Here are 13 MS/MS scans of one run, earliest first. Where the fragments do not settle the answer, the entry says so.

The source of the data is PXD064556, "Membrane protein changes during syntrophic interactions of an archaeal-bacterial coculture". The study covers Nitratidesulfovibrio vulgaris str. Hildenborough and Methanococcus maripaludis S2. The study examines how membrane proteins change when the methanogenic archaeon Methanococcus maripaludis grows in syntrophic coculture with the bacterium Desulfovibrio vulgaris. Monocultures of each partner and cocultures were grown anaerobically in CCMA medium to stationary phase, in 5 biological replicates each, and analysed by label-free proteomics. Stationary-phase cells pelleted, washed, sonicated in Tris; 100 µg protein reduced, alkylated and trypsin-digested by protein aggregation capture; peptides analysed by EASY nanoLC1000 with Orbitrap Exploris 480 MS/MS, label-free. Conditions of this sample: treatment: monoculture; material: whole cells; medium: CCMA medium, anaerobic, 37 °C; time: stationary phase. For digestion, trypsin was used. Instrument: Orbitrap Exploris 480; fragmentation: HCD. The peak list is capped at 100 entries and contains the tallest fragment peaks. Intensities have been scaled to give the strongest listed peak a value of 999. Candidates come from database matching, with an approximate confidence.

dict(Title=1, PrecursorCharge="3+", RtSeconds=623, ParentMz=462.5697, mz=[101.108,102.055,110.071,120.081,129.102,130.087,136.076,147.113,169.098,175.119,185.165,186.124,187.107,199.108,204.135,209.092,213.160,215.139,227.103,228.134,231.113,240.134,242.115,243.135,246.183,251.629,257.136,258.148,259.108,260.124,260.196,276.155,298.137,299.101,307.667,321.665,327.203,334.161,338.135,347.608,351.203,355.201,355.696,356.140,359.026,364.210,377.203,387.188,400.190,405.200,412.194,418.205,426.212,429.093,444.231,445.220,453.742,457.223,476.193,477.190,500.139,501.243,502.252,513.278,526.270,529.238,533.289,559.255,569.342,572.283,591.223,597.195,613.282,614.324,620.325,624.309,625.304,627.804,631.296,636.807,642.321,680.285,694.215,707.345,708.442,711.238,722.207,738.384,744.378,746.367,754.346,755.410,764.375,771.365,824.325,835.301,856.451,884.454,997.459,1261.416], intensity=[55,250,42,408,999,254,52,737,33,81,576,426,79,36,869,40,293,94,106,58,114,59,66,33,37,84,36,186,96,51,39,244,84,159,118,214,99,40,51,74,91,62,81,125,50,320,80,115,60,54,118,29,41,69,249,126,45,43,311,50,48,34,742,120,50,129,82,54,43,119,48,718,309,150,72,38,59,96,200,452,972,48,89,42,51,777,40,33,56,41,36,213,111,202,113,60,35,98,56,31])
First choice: IERNEIEPEEK
Confidence in the match: secure, 99%
Protein match: Conserved hypothetical archaeal protein (MMP1646, Q6LWR1)
Residues: 106-116
Organism: Methanococcus maripaludis
Fragment annotation:
101.108 imm(K)
102.055 imm(E)
129.102 y1-H2O
130.087 y1-NH3
147.113 y1
215.139 a2
243.135 b2
251.629 y4++
258.148 y2-H2O
276.155 y2
321.665 b5++
387.188 y3-H2O
405.200 y3
502.252 y4
513.278 b4
529.238 internal-ERNE
572.283 y9++
613.282 y5-H2O
614.324 a5
624.309 b5-H2O
627.804 y10-H2O++
631.296 y5
636.807 y10++
642.321 b5
738.384 b6-NH3
744.378 y6
755.410 b6
856.451 a7
884.454 b7
Likely co-fragmented peptide: RGM(+15.99)DFGSSGVTEK (3+, m/z 462.88): y3 377.203, b4 476.193, y6 620.325, b6 680.285, y8 764.375

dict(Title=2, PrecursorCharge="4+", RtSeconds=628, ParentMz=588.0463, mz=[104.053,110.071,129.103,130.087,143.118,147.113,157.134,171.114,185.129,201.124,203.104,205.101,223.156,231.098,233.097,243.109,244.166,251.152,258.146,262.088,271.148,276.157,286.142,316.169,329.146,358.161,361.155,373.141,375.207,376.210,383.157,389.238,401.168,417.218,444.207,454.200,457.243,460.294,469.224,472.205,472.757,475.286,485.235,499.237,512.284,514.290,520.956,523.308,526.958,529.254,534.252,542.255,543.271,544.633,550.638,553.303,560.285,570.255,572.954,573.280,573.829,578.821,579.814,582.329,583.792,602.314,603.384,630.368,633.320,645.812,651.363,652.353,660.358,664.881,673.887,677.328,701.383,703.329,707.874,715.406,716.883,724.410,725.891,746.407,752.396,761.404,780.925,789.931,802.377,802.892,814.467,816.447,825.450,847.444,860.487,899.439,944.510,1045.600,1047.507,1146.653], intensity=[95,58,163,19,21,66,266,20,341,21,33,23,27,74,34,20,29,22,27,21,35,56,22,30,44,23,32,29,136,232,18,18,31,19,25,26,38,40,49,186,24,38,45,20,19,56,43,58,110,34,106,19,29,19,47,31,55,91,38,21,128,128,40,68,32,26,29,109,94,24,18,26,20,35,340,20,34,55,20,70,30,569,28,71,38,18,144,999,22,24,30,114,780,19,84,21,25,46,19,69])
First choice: HIEEHGKMKEADPTLVSDNAK
Confidence in the match: probable, 90%
Protein match: tRNA-splicing ligase RtcB (rtcB, Q6LXF9)
Residues: 168-188
Organism: Methanococcus maripaludis
Fragment annotation:
104.053 imm(M)
110.071 imm(H)
129.103 y1-H2O
130.087 y1-NH3
147.113 y1
201.124 y2-NH3
223.156 a2
251.152 b2
469.224 b12+++
472.757 y9++
534.252 y5
572.954 b15+++
583.792 prec-NH3++++
633.320 y6
645.812 b11++
703.329 b6
746.407 y7
802.377 b14++
847.444 y8
899.439 b16-H2O++
944.510 y9
Likely co-fragmented peptide: IAMTSITGKGAEKAKEK (3+, m/z 588.33): b2 185.129, y2 276.157, b3 316.169, b4 417.218, y4 475.286, y5 603.384, y8 860.487, y10 1045.600, y11 1146.653

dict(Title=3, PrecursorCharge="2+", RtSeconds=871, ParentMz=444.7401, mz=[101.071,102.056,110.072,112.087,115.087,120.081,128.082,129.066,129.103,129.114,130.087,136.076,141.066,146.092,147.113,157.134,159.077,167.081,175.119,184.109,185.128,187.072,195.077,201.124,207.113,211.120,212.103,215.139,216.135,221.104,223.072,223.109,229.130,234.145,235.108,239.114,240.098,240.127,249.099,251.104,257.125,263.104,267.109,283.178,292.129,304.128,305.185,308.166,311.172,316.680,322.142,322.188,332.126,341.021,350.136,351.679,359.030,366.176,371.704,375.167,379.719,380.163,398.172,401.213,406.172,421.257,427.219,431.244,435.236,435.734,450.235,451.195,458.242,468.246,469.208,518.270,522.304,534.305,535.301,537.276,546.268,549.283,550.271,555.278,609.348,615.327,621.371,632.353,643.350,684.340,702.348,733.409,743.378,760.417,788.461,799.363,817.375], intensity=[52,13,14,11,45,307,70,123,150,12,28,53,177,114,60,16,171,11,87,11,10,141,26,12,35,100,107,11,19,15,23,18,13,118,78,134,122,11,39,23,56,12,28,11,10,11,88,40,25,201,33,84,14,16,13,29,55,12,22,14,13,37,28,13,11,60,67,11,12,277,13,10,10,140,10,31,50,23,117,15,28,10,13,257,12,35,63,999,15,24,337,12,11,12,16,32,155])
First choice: QQPNVFR
Confidence in the match: secure, 99%
Protein match: Tryptophan synthase beta chain (trpB, Q6LYI8)
Residues: 141-147
Organism: Methanococcus maripaludis
Fragment annotation:
101.071 a1
112.087 imm(R-NH3)
120.081 imm(F)
129.114 imm(R)
175.119 y1
184.109 internal-PN-CO
212.103 internal-PN
229.130 a2
239.114 b2-H2O
240.098 b2-NH3
257.125 b2
308.166 y5-NH3++
311.172 internal-PNV
316.680 y5++
322.188 y2
421.257 y3
435.734 prec-H2O++
451.195 b4-NH3
458.242 internal-PNVF
518.270 y4-NH3
535.301 y4
549.283 b5-H2O
615.327 y5-NH3
632.353 y5
760.417 y6

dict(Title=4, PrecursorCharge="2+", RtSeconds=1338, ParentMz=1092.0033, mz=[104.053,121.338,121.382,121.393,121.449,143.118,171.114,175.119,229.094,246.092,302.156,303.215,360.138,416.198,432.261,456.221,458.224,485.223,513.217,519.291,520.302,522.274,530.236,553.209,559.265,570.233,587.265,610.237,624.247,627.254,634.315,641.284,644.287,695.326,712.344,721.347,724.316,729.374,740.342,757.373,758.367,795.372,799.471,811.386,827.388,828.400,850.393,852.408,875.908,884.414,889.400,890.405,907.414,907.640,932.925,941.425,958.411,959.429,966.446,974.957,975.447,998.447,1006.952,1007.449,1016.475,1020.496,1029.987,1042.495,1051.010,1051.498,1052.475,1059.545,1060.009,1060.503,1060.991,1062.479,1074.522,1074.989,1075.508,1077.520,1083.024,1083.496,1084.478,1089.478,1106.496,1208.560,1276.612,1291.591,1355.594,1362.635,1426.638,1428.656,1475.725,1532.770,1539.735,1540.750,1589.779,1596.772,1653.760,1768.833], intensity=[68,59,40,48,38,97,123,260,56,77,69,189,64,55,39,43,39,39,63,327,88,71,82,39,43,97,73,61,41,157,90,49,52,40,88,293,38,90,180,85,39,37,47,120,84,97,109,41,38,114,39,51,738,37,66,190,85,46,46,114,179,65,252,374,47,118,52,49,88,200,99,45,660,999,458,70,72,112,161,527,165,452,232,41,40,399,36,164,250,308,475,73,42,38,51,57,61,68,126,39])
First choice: AVMNNGGIAM(+15.99)MGIGESDSEKR
Confidence in the match: secure, 99%
Protein match: Cell division protein FtsZ (ftsZ, Q6LXB6)
Residues: 239-259
Organism: Methanococcus maripaludis
Fragment annotation:
104.053 imm(M)
143.118 a2
171.114 b2
175.119 y1
229.094 internal-NN
246.092 internal-MN
302.156 b3
303.215 y2
360.138 internal-MNN
416.198 b4
432.261 y3
513.217 b5-NH3
519.291 y4
530.236 b5
559.265 a6
570.233 b6-NH3
587.265 b6
627.254 b7-NH3
634.315 y5
644.287 b7
721.347 y6
729.374 a8
740.342 b8-NH3
757.373 b8
811.386 b9-NH3
827.388 y16++
828.400 b9
850.393 y7
852.408 y17-CH4SO++
884.414 y17++
889.400 y8-H2O
907.414 y8
932.925 y18-NH3++
941.425 y18++
958.411 b10-NH3
975.447 b10
998.447 y19-NH3++
1006.952 y19++
1007.449 y19++ M+1
1020.496 y9
1060.009 prec-CH4SO++
1060.503 y10-NH3
1077.520 y10
1083.496 prec-NH3++
1106.496 b11
1208.560 y11
1355.594 y12
1362.635 y13-CH4SO
1426.638 y13
1475.725 y14-CH4SO
1539.735 y14
1540.750 y14 M+1
1653.760 y16

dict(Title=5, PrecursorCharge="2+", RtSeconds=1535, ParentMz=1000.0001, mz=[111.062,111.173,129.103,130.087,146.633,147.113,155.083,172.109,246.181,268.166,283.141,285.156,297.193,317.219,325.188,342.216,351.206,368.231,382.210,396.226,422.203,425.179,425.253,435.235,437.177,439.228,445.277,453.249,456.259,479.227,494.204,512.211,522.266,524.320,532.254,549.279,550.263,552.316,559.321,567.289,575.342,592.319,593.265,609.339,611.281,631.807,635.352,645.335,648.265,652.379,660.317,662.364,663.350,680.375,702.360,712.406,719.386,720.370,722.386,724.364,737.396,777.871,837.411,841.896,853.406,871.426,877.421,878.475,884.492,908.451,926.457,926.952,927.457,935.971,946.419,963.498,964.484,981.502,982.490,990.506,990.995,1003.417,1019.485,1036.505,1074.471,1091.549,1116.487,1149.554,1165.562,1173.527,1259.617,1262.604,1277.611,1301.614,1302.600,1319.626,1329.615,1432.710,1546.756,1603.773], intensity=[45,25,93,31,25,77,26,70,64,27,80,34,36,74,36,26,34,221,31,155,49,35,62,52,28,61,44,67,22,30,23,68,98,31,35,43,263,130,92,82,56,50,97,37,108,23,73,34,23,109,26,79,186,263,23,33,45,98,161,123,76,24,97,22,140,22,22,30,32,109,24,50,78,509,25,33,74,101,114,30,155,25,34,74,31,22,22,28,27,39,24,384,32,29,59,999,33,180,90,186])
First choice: AGPGLGNIGPEQADYNQAVK
Confidence in the match: secure, 99%
Protein match: 2-oxoisovalerate oxidoreductase subunit beta (vorB, Q6LXS6)
Residues: 107-126
Organism: Methanococcus maripaludis
Fragment annotation:
129.103 y1-H2O
130.087 y1-NH3
147.113 y1
155.083 internal-GP
246.181 y2
268.166 internal-PGL
283.141 b4
285.156 internal-LGN
317.219 y3
325.188 internal-GPGL
368.231 a5
382.210 internal-NIGP
396.226 b5
425.253 a6
435.235 b6-H2O
439.228 internal-PGLGN
445.277 y4
453.249 b6
549.279 b7-H2O
550.263 b7-NH3
552.316 internal-PGLGNI
559.321 y5
567.289 b7
631.807 y11++
652.379 a8
660.317 y12++
662.364 b8-H2O
663.350 b8-NH3
680.375 b8
719.386 b9-H2O
720.370 b9-NH3
722.386 y6
737.396 b9
837.411 y7
908.451 y8
927.457 y18-NH3++
935.971 y18++
963.498 b11
964.484 y19++
990.995 prec-H2O++
1019.485 y9-NH3
1036.505 y9
1091.549 b12
1165.562 y10
1262.604 y11
1277.611 b14
1301.614 y12-H2O
1302.600 y12-NH3
1319.626 y12
1432.710 y13
1546.756 y14
1603.773 y15

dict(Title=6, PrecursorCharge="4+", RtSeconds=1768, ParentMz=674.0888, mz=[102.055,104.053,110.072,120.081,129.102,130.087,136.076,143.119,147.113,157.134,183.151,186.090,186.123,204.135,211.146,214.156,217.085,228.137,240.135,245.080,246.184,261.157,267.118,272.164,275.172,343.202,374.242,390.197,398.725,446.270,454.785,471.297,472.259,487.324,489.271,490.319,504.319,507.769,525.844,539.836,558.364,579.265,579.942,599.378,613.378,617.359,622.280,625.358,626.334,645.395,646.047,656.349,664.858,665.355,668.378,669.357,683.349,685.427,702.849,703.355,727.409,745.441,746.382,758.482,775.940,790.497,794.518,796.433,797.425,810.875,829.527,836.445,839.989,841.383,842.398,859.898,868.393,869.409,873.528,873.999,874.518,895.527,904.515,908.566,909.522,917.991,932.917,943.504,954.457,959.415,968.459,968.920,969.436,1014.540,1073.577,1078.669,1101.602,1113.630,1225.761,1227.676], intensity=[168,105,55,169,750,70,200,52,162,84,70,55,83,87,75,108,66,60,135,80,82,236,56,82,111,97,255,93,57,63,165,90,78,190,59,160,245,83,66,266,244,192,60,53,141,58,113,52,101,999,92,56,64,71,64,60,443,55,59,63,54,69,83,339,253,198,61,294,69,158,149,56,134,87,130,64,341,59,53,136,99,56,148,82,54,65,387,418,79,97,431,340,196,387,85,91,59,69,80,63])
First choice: MYKHDGPAKVYNSEDEAISAILGGK
Confidence in the match: secure, 99%
Protein match: Dihydroxy-acid dehydratase (ilvD, Q6M0F3)
Residues: 394-418
Organism: Methanococcus maripaludis
Fragment annotation:
102.055 imm(E)
104.053 imm(M)
110.072 imm(H)
129.102 y1-H2O
130.087 y1-NH3
136.076 imm(Y)
147.113 y1
186.123 y2-H2O
204.135 y2
228.137 internal-LGG
261.157 y3
267.118 a2
343.202 internal-AISA
374.242 y4
487.324 y5
558.364 y6
579.265 b15+++
622.280 b16+++
645.395 y7
702.849 b12++
703.355 b12++ M+1
758.482 y8
810.875 b14++
829.527 y9
868.393 b15++
932.917 b16++
1073.577 y11

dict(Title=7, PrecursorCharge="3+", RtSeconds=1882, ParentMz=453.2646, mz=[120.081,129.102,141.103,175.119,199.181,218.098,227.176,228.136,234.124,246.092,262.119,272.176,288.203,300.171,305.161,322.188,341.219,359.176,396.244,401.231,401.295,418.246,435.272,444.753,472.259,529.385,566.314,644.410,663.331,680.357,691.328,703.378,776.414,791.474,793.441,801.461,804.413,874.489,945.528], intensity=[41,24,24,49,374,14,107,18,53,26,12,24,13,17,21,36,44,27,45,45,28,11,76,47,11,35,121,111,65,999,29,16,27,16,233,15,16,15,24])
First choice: LWLAEVEELKK
Confidence in the match: favoured, 80%
Fragment annotation:
129.102 y1-H2O
272.176 a2
300.171 b2
874.489 y7
945.528 y8

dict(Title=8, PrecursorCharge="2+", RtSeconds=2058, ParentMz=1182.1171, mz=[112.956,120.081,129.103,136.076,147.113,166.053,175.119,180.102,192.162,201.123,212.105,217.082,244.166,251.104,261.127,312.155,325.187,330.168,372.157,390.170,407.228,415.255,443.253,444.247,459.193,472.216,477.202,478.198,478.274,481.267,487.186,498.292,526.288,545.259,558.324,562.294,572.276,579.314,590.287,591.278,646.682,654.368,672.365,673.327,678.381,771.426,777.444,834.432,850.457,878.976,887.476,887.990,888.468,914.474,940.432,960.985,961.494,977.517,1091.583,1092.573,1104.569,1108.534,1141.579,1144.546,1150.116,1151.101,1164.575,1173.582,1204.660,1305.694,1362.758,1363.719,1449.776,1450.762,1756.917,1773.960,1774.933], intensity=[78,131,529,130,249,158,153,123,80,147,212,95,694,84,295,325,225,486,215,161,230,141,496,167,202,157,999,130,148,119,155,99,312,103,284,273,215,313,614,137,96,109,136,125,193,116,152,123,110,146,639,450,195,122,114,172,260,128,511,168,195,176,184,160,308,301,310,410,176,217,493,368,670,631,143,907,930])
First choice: ISELM(+15.99)PNLSGTINAEVVTAYPK
Confidence in the match: secure, 99%
Protein match: Replication protein A (rpa, Q6LYF9)
Residues: 176-197
Organism: Methanococcus maripaludis
Fragment annotation:
129.103 y1-H2O
136.076 imm(Y)
147.113 y1
201.123 b2
212.105 internal-PN
217.082 internal-SE
244.166 y2
261.127 internal-LM(+15.99)
312.155 b3-H2O
325.187 internal-PNL
330.168 b3
372.157 internal-ELM(+15.99)-H2O
390.170 internal-ELM(+15.99)
407.228 y3
415.255 a4
443.253 b4
477.202 internal-SELM(+15.99)
478.274 y4
526.288 b5-CH4SO
562.294 y5-NH3
572.276 b5-H2O
579.314 y5
590.287 b5
678.381 y6
777.444 y7
878.976 y17-NH3++
887.476 y17++
888.468 y8-H2O
914.474 b8
960.985 y18++
961.494 y18++ M+1
977.517 y9
1091.583 y10
1141.579 b11-H2O
1150.116 prec-CH4SO++
1173.582 prec-NH3++
1204.660 y11
1305.694 y12
1449.776 y14
1756.917 y17-NH3
1773.960 y17

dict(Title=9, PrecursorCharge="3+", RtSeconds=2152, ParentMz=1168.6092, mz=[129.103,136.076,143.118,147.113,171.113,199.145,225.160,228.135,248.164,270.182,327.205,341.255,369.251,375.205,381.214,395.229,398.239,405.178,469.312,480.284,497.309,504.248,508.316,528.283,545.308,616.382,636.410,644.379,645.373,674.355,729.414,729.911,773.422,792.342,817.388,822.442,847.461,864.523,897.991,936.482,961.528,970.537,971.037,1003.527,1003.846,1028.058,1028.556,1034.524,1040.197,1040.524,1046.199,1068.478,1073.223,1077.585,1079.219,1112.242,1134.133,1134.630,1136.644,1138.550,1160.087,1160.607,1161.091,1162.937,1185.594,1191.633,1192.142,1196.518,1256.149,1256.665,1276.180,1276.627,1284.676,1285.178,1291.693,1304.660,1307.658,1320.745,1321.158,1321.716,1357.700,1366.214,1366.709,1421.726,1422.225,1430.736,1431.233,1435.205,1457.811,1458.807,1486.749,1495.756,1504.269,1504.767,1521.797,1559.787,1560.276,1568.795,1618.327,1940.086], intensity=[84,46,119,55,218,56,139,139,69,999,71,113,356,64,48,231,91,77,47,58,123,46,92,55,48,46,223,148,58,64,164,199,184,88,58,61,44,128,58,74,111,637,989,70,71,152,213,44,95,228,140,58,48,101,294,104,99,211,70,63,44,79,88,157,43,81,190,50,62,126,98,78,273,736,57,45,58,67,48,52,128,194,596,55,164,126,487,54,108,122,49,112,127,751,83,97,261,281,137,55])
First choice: GLVVQFEYGEDLVDPAKADHGKGVDLDKIFTK
Confidence in the match: secure, 99%
Protein match: DNA-directed RNA polymerase subunit Rpo1N (rpoA1, Q6LXI8)
Residues: 851-882
Organism: Methanococcus maripaludis
Fragment annotation:
129.103 y1-H2O
136.076 imm(Y)
143.118 a2
147.113 y1
171.113 b2
199.145 internal-VV
228.135 internal-VQ
248.164 y2
270.182 b3
327.205 internal-VVQ
341.255 a4
369.251 b4
375.205 internal-VQF
395.229 y3
405.178 internal-QFE
469.312 a5
480.284 b5-NH3
497.309 b5
504.248 internal-VQFE
508.316 y4
616.382 a6
636.410 y5
644.379 b6
729.414 y13++
729.911 y13++ M+1
773.422 b7
822.442 y15++
864.523 y7
936.482 b8
961.528 y8-H2O
970.537 y18++
971.037 y18++ M+1
1028.058 y19++
1028.556 y19++ M+1
1077.585 y20++
1134.133 y21++
1134.630 y21++ M+1
1162.937 prec-NH3+++
1191.633 y22++
1192.142 y22++ M+1
1256.149 y23++
1284.676 y24++
1285.178 y24++ M+1
1320.745 y12
1357.700 y25-NH3++
1366.214 y25++
1366.709 y25++ M+1
1421.726 y26-H2O++
1422.225 y26-NH3++
1430.736 y26++
1457.811 y13
1458.807 y13 M+1
1495.756 y27-NH3++
1504.269 y27++
1559.787 y28-NH3++
1560.276 y28-NH3++ M+1
1940.086 y18

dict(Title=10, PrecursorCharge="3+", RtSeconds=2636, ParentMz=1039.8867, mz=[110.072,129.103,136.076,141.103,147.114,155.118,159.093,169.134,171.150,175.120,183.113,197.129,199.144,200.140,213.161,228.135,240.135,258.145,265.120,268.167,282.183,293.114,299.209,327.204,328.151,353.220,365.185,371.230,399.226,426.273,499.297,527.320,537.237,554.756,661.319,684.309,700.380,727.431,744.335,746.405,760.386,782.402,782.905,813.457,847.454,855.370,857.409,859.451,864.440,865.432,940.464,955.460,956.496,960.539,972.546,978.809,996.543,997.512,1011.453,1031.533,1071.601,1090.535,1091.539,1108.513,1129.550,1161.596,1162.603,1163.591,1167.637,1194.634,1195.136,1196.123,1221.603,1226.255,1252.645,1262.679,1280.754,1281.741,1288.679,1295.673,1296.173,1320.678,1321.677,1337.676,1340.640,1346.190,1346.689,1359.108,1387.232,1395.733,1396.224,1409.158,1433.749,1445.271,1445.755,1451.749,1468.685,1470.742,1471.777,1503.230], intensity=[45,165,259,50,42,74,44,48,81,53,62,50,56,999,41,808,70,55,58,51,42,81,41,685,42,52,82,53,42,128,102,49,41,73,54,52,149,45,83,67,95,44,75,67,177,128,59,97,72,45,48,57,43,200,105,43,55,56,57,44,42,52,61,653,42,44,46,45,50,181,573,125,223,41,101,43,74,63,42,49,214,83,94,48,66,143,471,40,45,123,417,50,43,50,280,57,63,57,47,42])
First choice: NIVVTSDPETILSADKLVLPGVGNFGDSMK selected as M+1
Confidence in the match: probable, 90%
Fragment annotation:
129.103 y1-H2O
147.114 y1
171.150 internal-VV-CO
199.144 internal-VV
200.140 a2
213.161 internal-IV
228.135 b2
268.167 internal-LPG
299.209 a3
327.204 b3
328.151 internal-PET
365.185 y3
426.273 b4
527.320 b5
537.237 y5
554.756 y11++
684.309 y6
855.370 y8
996.543 b19-NH3++
1011.453 y10
1108.513 y11
1194.634 y23++
1195.136 y23++ M+1
1221.603 y12
1295.673 y25++
1296.173 y25++ M+1
1320.678 y13
1321.677 y13 M+1
1337.676 y26-NH3++
1346.190 y26++
1346.689 y26++ M+1
1395.733 y27++
1396.224 y27++ M+1
1433.749 y14
1445.271 y28++
Likely co-fragmented peptide: VGTIITATGYDEFDATKKEEYGYGVYDNVITTLEVER (4+, m/z 1040.76): y1 175.120, b3 258.145, b4 371.230, y6 746.405, y7 847.454, y8 960.539, y11 1288.679, y12 1451.749

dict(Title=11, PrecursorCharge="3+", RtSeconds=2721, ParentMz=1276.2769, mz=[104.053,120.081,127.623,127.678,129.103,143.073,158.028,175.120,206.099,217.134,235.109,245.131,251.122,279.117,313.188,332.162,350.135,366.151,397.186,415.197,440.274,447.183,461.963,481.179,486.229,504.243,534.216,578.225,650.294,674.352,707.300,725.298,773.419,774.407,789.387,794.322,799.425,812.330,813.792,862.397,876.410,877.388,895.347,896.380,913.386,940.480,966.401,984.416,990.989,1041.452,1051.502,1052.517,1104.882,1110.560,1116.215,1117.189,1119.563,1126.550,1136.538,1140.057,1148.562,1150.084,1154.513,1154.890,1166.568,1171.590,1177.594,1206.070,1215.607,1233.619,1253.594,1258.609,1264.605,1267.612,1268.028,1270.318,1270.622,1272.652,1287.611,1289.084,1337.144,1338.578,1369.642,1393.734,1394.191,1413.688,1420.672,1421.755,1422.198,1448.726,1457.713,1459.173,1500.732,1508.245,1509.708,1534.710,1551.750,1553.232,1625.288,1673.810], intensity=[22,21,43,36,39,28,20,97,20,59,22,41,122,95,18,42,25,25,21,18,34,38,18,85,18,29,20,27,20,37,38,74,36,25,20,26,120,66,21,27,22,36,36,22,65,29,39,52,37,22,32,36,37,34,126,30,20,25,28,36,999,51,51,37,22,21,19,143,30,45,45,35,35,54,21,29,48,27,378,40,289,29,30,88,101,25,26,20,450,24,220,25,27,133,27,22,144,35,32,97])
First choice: MFSDPFSTAGLVYDPSMTTGFRYEVLDVMEHKR
Confidence in the match: secure, 99%
Protein match: Fructose-1,6-bisphosphate aldolase/phosphatase (fbp, Q6M0F4)
Residues: 146-178
Organism: Methanococcus maripaludis
Fragment annotation:
104.053 imm(M)
120.081 imm(F)
175.120 y1
217.134 internal-PF-CO
235.109 internal-FS
245.131 internal-PF
251.122 a2
279.117 b2
332.162 internal-PFS
350.135 internal-FSD
366.151 b3
440.274 y3
481.179 b4
504.243 internal-PFSTA
578.225 b5
707.300 b6-H2O
725.298 b6
794.322 b7-H2O
799.425 y6
812.330 b7
913.386 b8
940.480 y15++
966.401 b9-H2O
984.416 b9
990.989 y16++
1041.452 b10
1140.057 y19-NH3++
1148.562 y19++
1154.513 b11
1206.070 y20++
1253.594 b12
1287.611 y21++
1337.144 y22++
1413.688 y24-NH3++
1422.198 y24++
1448.726 y25-H2O++
1457.713 y25++
1508.245 y26++
1551.750 y27++
1625.288 y28++
1673.810 y29++

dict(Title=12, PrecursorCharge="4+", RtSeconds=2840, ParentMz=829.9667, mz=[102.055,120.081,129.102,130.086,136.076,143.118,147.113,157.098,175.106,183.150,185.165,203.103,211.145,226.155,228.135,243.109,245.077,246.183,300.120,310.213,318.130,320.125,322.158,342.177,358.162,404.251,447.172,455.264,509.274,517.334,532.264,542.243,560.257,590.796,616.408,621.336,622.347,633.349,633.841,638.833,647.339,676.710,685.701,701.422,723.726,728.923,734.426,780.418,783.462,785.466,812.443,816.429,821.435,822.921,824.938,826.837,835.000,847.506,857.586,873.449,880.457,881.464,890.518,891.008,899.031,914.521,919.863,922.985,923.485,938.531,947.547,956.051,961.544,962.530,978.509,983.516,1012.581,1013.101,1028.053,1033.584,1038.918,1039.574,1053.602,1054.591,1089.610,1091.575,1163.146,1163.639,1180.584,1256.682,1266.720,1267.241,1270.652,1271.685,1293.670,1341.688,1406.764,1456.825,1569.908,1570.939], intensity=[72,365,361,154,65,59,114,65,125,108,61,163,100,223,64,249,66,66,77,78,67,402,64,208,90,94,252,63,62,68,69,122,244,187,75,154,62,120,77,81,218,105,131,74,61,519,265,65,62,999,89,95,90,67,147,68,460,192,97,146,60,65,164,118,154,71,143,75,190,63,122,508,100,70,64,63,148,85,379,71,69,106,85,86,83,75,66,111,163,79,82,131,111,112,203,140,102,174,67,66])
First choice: TTDELPKPSPNLINQVIGQDEAVKIVLSAVK
Confidence in the match: secure, 99%
Protein match: Archaeal Lon protease (lon, Q6LY07)
Residues: 8-38
Organism: Methanococcus maripaludis
Fragment annotation:
102.055 imm(E)
129.102 y1-H2O
130.086 y1-NH3
147.113 y1
175.106 a2
183.150 internal-LP-CO
203.103 b2
211.145 internal-LP
226.155 internal-PK
228.135 internal-NL
243.109 internal-NQ
245.077 internal-DE
246.183 y2
300.120 b3-H2O
318.130 b3
342.177 internal-NQV
358.162 internal-DEL
404.251 y4
447.172 b4
455.264 internal-NLIN
509.274 internal-PSPNL
517.334 y5
532.264 a5
542.243 b5-H2O
560.257 b5
590.796 b11++
616.408 y6
621.336 internal-PKPSPN
638.833 b12-NH3++
647.339 b12++
728.923 y14++
783.462 y22+++
785.466 y15++
816.429 b15-NH3++
824.938 b15++
835.000 y16++
857.586 y8
890.518 y17-NH3++
899.031 y17++
919.863 y26+++
947.547 y18-NH3++
956.051 y18++
1012.581 y19++
1038.918 y29+++
1180.584 b11
1266.720 y24++
1293.670 b12
1406.764 b13
1456.825 y14
1569.908 y15

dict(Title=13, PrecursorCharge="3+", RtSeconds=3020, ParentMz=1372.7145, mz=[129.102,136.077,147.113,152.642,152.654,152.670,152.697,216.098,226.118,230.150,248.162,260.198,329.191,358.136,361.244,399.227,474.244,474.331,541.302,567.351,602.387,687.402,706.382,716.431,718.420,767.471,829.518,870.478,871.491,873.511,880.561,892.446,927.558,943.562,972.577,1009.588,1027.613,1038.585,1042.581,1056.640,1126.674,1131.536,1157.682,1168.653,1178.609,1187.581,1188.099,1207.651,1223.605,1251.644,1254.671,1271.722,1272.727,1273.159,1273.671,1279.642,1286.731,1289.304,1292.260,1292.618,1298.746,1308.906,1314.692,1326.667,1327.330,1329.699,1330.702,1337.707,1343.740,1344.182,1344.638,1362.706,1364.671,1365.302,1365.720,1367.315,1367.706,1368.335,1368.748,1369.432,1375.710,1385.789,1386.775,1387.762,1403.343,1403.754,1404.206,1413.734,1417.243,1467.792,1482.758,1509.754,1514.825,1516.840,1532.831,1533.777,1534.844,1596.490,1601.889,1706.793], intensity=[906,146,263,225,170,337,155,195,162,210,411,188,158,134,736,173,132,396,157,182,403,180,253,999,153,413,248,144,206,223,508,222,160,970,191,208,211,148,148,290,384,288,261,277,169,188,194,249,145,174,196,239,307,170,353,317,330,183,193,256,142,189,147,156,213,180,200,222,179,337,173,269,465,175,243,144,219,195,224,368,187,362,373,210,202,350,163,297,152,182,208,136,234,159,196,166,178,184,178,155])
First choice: VTKPDLIIFVGDSLAGNDAISQAEEFNNTININGAILTK
Confidence in the match: probable, 90%
Protein match: Signal recognition particle receptor FtsY (ftsY, Q6LZE6)
Residues: 286-324
Organism: Methanococcus maripaludis
Fragment annotation:
129.102 y1-H2O
147.113 y1
230.150 y2-H2O
248.162 y2
358.136 internal-AGND
361.244 y3
474.331 y4
541.302 b5
602.387 y6
716.431 y7
767.471 b7
829.518 y8
880.561 b8
943.562 y9
1027.613 b9
1056.640 y10
1126.674 b10
1157.682 y11
1271.722 y12
1272.727 y12 M+1
1298.746 b12
1368.748 b13-NH3
1385.789 b13
1514.825 y14-H2O
1532.831 y14